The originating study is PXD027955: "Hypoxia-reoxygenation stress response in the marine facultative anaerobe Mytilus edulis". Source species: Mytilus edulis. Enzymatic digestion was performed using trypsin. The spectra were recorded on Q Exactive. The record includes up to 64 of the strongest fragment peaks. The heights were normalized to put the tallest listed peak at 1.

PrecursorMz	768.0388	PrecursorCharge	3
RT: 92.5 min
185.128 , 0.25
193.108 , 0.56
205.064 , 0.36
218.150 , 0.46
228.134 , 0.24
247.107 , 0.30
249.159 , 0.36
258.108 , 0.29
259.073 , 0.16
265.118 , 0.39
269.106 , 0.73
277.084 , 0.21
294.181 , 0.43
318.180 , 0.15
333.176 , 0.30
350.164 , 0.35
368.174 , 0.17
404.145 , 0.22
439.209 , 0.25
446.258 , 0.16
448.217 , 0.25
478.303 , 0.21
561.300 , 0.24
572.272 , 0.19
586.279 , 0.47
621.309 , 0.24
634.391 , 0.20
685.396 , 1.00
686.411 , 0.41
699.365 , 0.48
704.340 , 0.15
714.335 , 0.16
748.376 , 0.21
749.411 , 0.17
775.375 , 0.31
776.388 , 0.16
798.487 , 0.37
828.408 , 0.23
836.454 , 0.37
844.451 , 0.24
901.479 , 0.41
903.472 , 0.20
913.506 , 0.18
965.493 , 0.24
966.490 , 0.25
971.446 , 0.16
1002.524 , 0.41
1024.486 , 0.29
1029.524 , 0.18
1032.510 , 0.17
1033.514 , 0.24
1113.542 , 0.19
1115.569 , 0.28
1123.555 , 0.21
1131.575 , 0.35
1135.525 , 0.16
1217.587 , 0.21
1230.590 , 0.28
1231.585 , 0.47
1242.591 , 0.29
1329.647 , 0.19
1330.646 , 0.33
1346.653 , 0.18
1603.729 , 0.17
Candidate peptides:
1. HMVAFIEQEANEKAEEIDAK - 99%
Modifications: none
Chemical formula: C99H156N26O35S
Intensity explained: 28%
Measured neutral mass: 2301.095 Da
Residues whose order the peaks leave open: H1-M2, A10-N11, A19-K20
Interpreted peaks: 218.150 y2, 333.176 y3, 446.258 y4, 704.340 y6, 775.375 y7, 903.472 y8, 1032.510 y9, 1217.587 y11, 1346.653 y12, 1603.729 y14, 269.106 b2, 368.174 b3, 439.209 b4, 586.279 b5, 699.365 b6, 828.408 b7, 350.164 b3-H2O, 318.180 internal VAF
Apparently also in the isolation window: EYEM(ox)ESDGVALFK [z=2] - 294.181 y2, 478.303 y4, 634.391 y6, 749.411 y7, 965.493 y9